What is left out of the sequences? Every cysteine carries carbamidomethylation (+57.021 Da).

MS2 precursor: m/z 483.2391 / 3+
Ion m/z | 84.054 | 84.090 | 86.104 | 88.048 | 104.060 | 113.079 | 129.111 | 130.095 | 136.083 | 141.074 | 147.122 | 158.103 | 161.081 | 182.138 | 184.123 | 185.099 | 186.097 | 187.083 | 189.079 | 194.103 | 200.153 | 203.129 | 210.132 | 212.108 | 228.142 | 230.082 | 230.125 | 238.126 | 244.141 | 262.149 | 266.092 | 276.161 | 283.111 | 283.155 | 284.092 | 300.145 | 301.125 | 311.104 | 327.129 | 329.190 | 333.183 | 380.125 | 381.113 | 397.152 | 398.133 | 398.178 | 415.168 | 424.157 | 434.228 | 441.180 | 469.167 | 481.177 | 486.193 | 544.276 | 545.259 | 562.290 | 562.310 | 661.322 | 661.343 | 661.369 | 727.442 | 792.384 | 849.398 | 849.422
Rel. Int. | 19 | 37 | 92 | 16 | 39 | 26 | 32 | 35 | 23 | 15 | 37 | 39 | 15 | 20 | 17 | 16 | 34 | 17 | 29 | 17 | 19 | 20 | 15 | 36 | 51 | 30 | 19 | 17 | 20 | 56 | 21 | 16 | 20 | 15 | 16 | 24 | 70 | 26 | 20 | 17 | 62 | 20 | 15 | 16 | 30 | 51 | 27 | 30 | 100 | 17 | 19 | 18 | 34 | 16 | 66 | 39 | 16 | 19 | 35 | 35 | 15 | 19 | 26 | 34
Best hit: NANDAIGMVQTADK
P(correct): 99%
Elemental formula: C58H98N18O23S
Precursor error: +12.5 ppm
Matched intensity: 28%
Bond coverage: 8 of 13
Protein match: Flagellin B (flaB, Q07911)
Protein positions: 67-80
Taxon: Helicobacter pylori
Order taken from the database: N1-D4, A12-K14
Fragment ions:
y3: 333.18
y4: 434.23
y5: 562.29
y6: 661.34
y7: 792.38
y8: 849.42
b4: 415.17
b5: 486.19
y5-H2O: 544.28
y5-NH3: 545.26
b3-NH3: 283.11
b4-H2O: 397.15
b4-NH3: 398.13
b5-NH3: 469.17

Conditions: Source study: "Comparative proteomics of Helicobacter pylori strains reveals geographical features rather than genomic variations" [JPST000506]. Conditions of this sample: organism: Helicobacter pylori. Proteolysis: trypsin.